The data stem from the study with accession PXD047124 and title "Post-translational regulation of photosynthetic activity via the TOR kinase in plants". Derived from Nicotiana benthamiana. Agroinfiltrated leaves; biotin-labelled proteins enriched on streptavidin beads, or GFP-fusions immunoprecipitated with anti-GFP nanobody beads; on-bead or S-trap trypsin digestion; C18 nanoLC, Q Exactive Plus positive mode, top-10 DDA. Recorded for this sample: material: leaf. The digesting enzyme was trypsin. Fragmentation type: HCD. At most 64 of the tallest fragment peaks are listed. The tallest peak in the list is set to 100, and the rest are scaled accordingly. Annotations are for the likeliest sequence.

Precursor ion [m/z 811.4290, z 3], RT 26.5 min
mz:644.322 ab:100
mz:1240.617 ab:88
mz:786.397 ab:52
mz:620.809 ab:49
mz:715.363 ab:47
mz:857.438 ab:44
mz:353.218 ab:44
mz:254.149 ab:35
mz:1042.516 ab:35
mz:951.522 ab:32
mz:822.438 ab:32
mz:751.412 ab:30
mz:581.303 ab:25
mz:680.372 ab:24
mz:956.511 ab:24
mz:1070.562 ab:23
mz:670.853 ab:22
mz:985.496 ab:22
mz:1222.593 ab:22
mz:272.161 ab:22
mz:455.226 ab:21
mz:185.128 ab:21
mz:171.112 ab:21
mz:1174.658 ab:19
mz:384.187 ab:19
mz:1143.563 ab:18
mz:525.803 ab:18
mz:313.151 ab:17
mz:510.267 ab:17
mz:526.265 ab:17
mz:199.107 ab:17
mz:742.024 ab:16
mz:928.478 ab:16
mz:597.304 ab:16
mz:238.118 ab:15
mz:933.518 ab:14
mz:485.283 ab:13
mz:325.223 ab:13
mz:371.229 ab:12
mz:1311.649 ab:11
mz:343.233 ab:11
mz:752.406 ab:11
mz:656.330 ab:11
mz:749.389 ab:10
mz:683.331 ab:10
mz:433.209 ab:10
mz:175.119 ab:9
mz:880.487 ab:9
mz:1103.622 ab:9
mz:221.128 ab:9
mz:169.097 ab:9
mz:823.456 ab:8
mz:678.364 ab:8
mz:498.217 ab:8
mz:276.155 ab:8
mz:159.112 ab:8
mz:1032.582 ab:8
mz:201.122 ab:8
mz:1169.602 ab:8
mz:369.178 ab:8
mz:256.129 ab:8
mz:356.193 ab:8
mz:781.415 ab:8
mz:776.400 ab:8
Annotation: 169.097 is PA internal | 171.112 is AV internal | 185.128 is b2 | 199.107 is PT internal | 238.118 is PTG-H2O internal | 254.149 is b3-H2O | 256.129 is PTG internal | 272.161 is b3 | 276.155 is y2 | 313.151 is PTGG internal | 343.233 is a4 | 353.218 is b4-H2O | 369.178 is PAAE internal | 371.229 is b4 | 384.187 is PTGGA internal | 455.226 is PTGGAA internal | 498.217 is PAAEE internal | 620.809 is y14++ | 644.322 is y6 | 656.330 is y15++ | 683.331 is y16-NH3++ | 715.363 is y7 | 781.415 is b10 | 786.397 is y8 | 857.438 is y9 | 880.487 is b11 | 928.478 is y10 | 933.518 is b12-H2O | 951.522 is b12 | 985.496 is y11 | 1032.582 is b13-H2O | 1042.516 is y12 | 1103.622 is b14-H2O | 1143.563 is y13 | 1174.658 is b15-H2O | 1222.593 is y14-H2O | 1240.617 is y14 | 1311.649 is y15
Sequence: LASVPAGGGAVAVAAPTGGAAAAPAAEEK - favoured, 80%; or LASVPAGGGAVAVAAPTGGAAAAAPAEEK - outside chance, 15%
Different peptides fit this precursor.
Measured neutral mass: 2431.265 Da